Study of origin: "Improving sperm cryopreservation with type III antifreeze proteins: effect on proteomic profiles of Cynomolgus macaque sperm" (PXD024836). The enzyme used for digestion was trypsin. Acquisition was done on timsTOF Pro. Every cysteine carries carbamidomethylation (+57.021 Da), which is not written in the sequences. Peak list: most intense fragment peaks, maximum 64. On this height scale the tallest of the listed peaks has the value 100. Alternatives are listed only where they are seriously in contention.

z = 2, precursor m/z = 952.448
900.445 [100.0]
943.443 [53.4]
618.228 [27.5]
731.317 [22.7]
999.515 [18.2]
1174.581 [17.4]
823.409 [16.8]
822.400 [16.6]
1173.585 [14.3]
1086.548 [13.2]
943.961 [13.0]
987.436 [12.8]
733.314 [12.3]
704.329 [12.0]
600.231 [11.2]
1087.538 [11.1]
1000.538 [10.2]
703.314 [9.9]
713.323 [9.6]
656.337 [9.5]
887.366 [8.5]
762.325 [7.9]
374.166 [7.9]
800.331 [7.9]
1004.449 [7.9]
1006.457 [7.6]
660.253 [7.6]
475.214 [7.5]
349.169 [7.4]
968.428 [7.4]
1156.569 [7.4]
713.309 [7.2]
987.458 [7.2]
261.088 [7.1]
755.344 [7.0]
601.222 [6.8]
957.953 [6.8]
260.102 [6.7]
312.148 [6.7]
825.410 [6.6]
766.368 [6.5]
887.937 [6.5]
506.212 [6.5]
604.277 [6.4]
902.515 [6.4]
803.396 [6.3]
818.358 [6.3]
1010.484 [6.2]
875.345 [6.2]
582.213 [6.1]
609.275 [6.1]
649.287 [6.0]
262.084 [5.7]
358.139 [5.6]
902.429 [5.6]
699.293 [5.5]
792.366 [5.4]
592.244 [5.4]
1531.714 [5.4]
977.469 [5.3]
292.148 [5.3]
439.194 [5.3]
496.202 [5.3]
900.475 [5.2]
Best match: EMLEDISSVPFGHLDSK
How sure: very high
Modified residues: none
Calculated mass: 1902.9033 Da
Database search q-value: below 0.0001
Annotation:
900.445 [100.0] <y8>
943.443 [53.4] <precursor-H2O++>
618.228 [27.5] <b5>
731.317 [22.7] <b6>
999.515 [18.2] <y9>
1174.581 [17.4] <y11 M+1>
823.409 [16.8] <?>
822.400 [16.6] <y15++>
1173.585 [14.3] <y11>
1086.548 [13.2] <y10>
943.961 [13.0] <?>
987.436 [12.8] <?>
733.314 [12.3] <?>
704.329 [12.0] <?>
600.231 [11.2] <b5-H2O>
1087.538 [11.1] <?>
1000.538 [10.2] <?>
703.314 [9.9] <?>
713.323 [9.6] <b6-H2O>
656.337 [9.5] <y6>
887.366 [8.5] <b8-H2O>
762.325 [7.9] <?>
374.166 [7.9] <b3>
800.331 [7.9] <b7-H2O>
1004.449 [7.9] <b9>
1006.457 [7.6] <?>
660.253 [7.6] <?>
475.214 [7.5] <?>
349.169 [7.4] <y3>
968.428 [7.4] <?>
1156.569 [7.4] <y11-NH3>
713.309 [7.2] <?>
987.458 [7.2] <?>
261.088 [7.1] <b2>
755.344 [7.0] <?>
601.222 [6.8] <?>
957.953 [6.8] <?>
260.102 [6.7] <?>
312.148 [6.7] <?>
825.410 [6.6] <?>
766.368 [6.5] <?>
887.937 [6.5] <y16++>
506.212 [6.5] <?>
604.277 [6.4] <?>
902.515 [6.4] <?>
803.396 [6.3] <y7>
818.358 [6.3] <b7>
1010.484 [6.2] <?>
875.345 [6.2] <?>
582.213 [6.1] <?>
609.275 [6.1] <?>
649.287 [6.0] <?>
262.084 [5.7] <?>
358.139 [5.6] <?>
902.429 [5.6] <?>
699.293 [5.5] <?>
792.366 [5.4] <?>
592.244 [5.4] <?>
1531.714 [5.4] <?>
977.469 [5.3] <?>
292.148 [5.3] <?>
439.194 [5.3] <?>
496.202 [5.3] <?>
900.475 [5.2] <?>